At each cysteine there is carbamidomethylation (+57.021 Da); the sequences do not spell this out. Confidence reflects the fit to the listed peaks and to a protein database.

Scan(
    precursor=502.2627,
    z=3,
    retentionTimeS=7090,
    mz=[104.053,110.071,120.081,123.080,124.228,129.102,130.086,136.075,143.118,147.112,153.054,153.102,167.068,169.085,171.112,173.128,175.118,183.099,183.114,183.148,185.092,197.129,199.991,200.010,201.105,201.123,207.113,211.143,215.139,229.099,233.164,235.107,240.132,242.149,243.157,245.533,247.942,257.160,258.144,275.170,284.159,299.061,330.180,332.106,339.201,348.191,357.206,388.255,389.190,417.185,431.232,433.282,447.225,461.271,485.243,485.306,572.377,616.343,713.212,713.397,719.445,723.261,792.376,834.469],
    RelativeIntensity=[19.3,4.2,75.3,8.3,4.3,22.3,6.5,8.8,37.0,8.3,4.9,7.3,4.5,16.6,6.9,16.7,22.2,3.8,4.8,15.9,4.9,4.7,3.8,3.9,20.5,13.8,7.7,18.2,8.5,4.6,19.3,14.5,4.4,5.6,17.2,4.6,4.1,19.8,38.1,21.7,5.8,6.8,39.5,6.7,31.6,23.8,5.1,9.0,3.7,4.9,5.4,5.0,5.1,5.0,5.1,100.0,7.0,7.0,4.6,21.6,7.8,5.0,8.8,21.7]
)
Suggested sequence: ISFITDDPMPLQK
Certainty: near certain
Not ruled out: n/a
Molecular formula: C68H109N15O21S; Calculated monoisotopic mass: 1503.7643 Da; Intensity explained: 71%; Backbone bonds with an ion: 9 of 12; Protein: Myotubularin-related protein 10 (Mtmr10, Q7TPM9); Taxon: Mus musculus; Precursor neutral mass: 1503.766 Da
Peaks accounted for: 147.112 = y1, 275.170 = y2, 388.255 = y3, 485.306 = y4, 243.157 = y4^2+, 616.343 = y5, 713.397 = y6, 357.206 = y6^2+, 201.123 = b2, 348.191 = b3, 461.271 = b4, 792.376 = b7, 129.102 = y1-H2O, 130.086 = y1-NH3, 257.160 = y2-H2O, 258.144 = y2-NH3, 183.114 = b2-H2O, 330.180 = b3-H2O, 173.128 = a2, 433.282 = a4, 183.148 = internal-PL-CO, 197.129 = internal-IT-H2O, 201.105 = internal-PM-CO, 207.113 = internal-SF-CO, 211.143 = internal-PL, 215.139 = internal-IT, 229.099 = internal-PM, 235.107 = internal-SF, 242.149 = internal-LQ, 332.106 = internal-TDD, 339.201 = internal-PLQ, 104.053 = Imm-M, 120.081 = Imm-F

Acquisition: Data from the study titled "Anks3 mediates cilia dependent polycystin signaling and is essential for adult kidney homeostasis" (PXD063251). The sample comes from Mus musculus. The sample: strain: Pkd1 flox/flox; Pax8rtTA; TetOCre; material: primary kidney cell culture; extract: anti-Anks3 immunoprecipitate, 75 kDa gel band. Enzymatic digestion was performed using trypsin. For these measurements the instrument was Q Exactive Plus.